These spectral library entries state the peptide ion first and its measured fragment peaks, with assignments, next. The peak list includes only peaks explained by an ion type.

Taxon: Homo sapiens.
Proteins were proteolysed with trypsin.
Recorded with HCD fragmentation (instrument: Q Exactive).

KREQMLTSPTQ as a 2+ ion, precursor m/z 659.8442
130.0498	28	y1-NH3
147.0762	73	y1
171.1127	11	int(PT-CO)
185.0921	6	int(SP)
199.1077	23	int(PT)
230.1134	8	y2-H2O
248.1240	30	y2
258.1083	15	int(EQ)
327.1666	19	y3-H2O
345.1765	100	y3
414.1981	6	y4-H2O
432.2084	27	y4
478.7508	10	b8-H2O²⁺
487.7567	8	b8²⁺
527.2784	10	b9-H2O²⁺
536.2831	8	b9²⁺
542.3037	6	b4
577.8014	14	b10-H2O²⁺
586.8071	14	b10²⁺
650.8359	20	precursor-H2O²⁺
673.3441	10	b5
786.4274	33	b6
859.4805	12	a7
869.4652	22	b7-H2O
887.4761	30	b7
946.5126	29	a8
956.4967	68	b8-H2O
974.5069	80	b8
1144.6139	15	a10
1154.5964	22	b10-H2O
1172.6078	22	b10
Posterior probability: 99%

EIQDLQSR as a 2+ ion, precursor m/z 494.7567
101.0712	27	imm. Q
102.0552	6	a1
158.0924	4	y1-NH3
175.1188	17	y1
215.1389	66	a2
225.1231	18	b2-H2O
242.1498	7	int(IQ)
243.1334	4	b2
244.0926	13	int(QD)
245.1242	3	y2-NH3
262.1508	30	y2
353.1816	15	b3-H2O
357.1773	4	int(IQD)
364.6873	29	y6-H2O²⁺
372.1989	4	y3-H2O
373.1831	14	y3-NH3
390.2087	31	y3
468.2083	12	b4-H2O
503.2925	49	y4
600.3079	4	y5-H2O
601.2923	4	y5-NH3
618.3193	78	y5
728.3696	10	y6-H2O
729.3494	31	y6-NH3
746.3832	100	y6
Posterior probability: 95%